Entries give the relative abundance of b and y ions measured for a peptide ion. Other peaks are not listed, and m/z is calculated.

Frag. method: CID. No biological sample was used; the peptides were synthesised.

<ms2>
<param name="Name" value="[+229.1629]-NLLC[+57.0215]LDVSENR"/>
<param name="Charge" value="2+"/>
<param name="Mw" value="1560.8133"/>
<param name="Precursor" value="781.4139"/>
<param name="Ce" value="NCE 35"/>
<mz>289.16 344.21 418.20 457.30 505.24 570.38 604.30 719.33 730.41 832.42 843.50 958.52 992.45 1057.59 1105.53 1144.62 1218.61 1273.67 1387.71</mz>
<intensity>15 19 2 26 8 25 100 7 12 8 9 97 23 17 26 6 19 15 6</intensity>
<ann>"y2" "b1" "y3" "b2" "y4" "b3" "y5" "y6" "b4" "y7" "b5" "b6" "y8" "b7" "y9" "b8" "y10" "b9" "b10"</ann>
</ms2>

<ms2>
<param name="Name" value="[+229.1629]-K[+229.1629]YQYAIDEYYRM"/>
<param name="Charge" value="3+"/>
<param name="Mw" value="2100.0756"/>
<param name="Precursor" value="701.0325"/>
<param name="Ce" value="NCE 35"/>
<mz>294.22 306.16 375.75 439.78 469.22 521.31 530.74 556.83 587.43 612.27 613.37 632.29 670.88 676.30 735.41 750.49 761.33 816.94 876.36 878.55 898.47 976.52 989.44 1041.61 1060.48 1112.65 1223.54 1225.73 1351.60 1514.66</mz>
<intensity>5 1 8 42 3 22 2 41 22 6 18 23 100 2 41 3 54 33 17 6 8 1 12 2 12 2 9 3 2 2</intensity>
<ann>"b1 2+" "y2" "b2 2+" "b3 2+" "y3" "b4 2+" "y8 2+" "b5 2+" "b1" "y9 2+" "b6 2+" "y4" "b7 2+" "y10 2+" "b8 2+" "b2" "y5" "b9 2+" "y6" "b3" "b10 2+" "b11 2+" "y7" "b4" "y8" "b5" "y9" "b6" "y10" "y11"</ann>
</ms2>

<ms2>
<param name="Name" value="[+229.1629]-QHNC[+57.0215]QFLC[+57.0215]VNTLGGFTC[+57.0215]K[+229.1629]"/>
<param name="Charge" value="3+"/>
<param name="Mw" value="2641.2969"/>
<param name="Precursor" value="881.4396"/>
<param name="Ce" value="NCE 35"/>
<mz>376.28 449.74 495.29 506.28 522.75 536.31 579.29 609.33 613.82 637.35 659.31 663.36 708.84 743.37 765.86 769.36 784.42 799.92 816.38 841.44 873.45 897.42 898.47 901.44 929.95 937.48 1003.48 1011.55 1017.49 1044.49 1054.01 1112.60 1134.02 1143.04 1157.57 1226.64 1317.60 1325.71 1416.67 1485.74 1530.71</mz>
<intensity>21 6 3 2 14 14 16 3 23 31 28 21 26 5 45 4 19 7 44 41 7 10 100 27 26 1 34 22 3 12 15 11 5 4 17 15 4 3 7 2 2</intensity>
<ann>"y1" "y6 2+" "b2" "y7 2+" "b6 2+" "y2" "b7 2+" "b3" "y9 2+" "y3" "b8 2+" "y10 2+" "b9 2+" "y11 2+" "b10 2+" "b4" "y4" "y12 2+" "b11 2+" "y5" "y13 2+" "b5" "y6" "b13 2+" "b14 2+" "y14 2+" "b15 2+" "y7" "y15 2+" "b6" "b16 2+" "y8" "b17 2+" "y17 2+" "b7" "y9" "b8" "y10" "b9" "y11" "b10"</ann>
</ms2>

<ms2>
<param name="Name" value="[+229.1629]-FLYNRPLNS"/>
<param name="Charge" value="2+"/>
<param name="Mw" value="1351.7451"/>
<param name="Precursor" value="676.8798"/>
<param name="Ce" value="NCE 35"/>
<mz>220.09 377.24 430.23 432.22 462.27 488.76 490.32 510.80 567.34 586.33 624.36 653.39 700.37 767.43 863.44 923.53 976.52 1133.67</mz>
<intensity>2 28 10 2 41 3 24 2 17 4 100 22 9 11 29 12 38 2</intensity>
<ann>"y2" "b1" "y4" "y7 2+" "b5 2+" "y8 2+" "b2" "b6 2+" "b7 2+" "y5" "b8 2+" "b3" "y6" "b4" "y7" "b5" "y8" "b7"</ann>
</ms2>